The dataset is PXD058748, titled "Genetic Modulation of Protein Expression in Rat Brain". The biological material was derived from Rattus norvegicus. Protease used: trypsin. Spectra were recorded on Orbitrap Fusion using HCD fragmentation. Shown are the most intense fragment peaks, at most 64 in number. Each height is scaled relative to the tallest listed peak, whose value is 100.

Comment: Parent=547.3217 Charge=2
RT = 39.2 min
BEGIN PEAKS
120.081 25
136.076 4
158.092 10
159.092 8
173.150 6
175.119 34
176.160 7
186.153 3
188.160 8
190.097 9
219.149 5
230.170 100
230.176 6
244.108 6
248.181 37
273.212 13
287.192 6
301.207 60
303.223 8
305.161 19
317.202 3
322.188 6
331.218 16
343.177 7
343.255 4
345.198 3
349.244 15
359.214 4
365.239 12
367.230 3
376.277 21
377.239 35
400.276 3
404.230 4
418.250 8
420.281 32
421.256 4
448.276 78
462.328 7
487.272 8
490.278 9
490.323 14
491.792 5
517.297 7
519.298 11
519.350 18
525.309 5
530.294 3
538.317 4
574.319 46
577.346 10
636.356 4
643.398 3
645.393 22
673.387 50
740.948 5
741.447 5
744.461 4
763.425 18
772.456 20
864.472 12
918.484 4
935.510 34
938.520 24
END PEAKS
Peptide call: [+229.1629]-TWGVVFR, secure, 98%
Modified residues: a TMT 6/10/11-plex tag on the N-terminus
Formula: C50[13C]4H81N12[15N]O11
Calculated mass: 1092.6283 Da
Mass error: +0.5 ppm
Matched intensity: 43%
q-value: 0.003
Protein match: Tryptophan 5-hydroxylase 2 (Tph2, Q8CGU9)
Position in protein: 214-220
Organism: Rattus norvegicus
Measured neutral mass: 1092.629 Da
Ions assigned: 175.119 y1 | 322.188 y2 | 421.256 y3 | 577.346 y5 | 763.425 y6 | 331.218 b1 | 517.297 b2 | 574.319 b3 | 673.387 b4 | 772.456 b5 | 158.092 y1-NH3 | 305.161 y2-NH3 | 404.230 y3-NH3 | 303.223 a1 | 645.393 a4 | 744.461 a5 | 538.317 precursor-H2O++ | 343.177 int(WGV) | 120.081 Imm-F | 159.092 Imm-W | 230.170 tag ion